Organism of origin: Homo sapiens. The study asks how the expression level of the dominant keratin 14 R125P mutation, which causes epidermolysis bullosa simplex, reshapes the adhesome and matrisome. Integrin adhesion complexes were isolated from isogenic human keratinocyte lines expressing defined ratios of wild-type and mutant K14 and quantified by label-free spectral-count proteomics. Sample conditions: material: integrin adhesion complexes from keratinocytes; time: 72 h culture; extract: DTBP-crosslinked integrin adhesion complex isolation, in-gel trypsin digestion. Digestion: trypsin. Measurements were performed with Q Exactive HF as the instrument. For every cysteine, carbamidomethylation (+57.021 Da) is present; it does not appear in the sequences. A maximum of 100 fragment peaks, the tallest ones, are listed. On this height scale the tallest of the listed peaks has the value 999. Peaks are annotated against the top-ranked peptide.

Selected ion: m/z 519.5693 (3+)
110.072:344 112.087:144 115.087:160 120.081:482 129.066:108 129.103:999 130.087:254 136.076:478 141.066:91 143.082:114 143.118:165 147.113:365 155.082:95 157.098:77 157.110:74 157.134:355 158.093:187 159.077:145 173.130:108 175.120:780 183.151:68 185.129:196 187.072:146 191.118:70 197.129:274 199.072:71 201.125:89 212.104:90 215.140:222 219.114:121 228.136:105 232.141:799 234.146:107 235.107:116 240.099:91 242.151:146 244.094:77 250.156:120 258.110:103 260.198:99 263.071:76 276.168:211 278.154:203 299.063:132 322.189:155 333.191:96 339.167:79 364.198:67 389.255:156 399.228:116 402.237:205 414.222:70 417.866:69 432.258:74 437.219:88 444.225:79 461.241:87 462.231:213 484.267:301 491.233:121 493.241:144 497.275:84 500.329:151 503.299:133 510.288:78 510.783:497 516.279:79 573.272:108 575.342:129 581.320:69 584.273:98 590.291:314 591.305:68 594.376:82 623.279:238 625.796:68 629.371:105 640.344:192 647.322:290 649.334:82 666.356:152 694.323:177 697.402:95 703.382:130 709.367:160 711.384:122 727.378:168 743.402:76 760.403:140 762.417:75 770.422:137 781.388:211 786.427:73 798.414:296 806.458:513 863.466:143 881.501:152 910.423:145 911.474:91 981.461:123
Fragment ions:
y_1+ +R	175.120
y_3+ +KE	432.258
y_4+ +A	503.299
y_5+ +Y	666.356
y_6+ +D	781.388
y_7+ +E	910.423
y_8+ +A	981.461
y_8++	491.233
y_10++ +DA	584.273
y_1-H2O+	157.110
y_1-NH3+	158.093
y_5-NH3+	649.334
a_2+	215.140
R-NH3 immonium	112.087
Y immonium	136.076
Proposed peptide: EIM[Oxidation]DAAEDYAKER
Estimated probability: 99%
PTMs: oxidation on M3 | Formula: C64H101N17O26S | Calculated monoisotopic mass: 1555.6824 Da | Matched intensity: 17% | Protein: Aspartate--tRNA ligase, cytoplasmic (DARS1, P14868) | Protein positions: 16-28 | Protein's organism: Homo sapiens | Neutral mass: 1555.686 Da | Order not shown by the fragments: E1-M3, D4-A5, K11-E12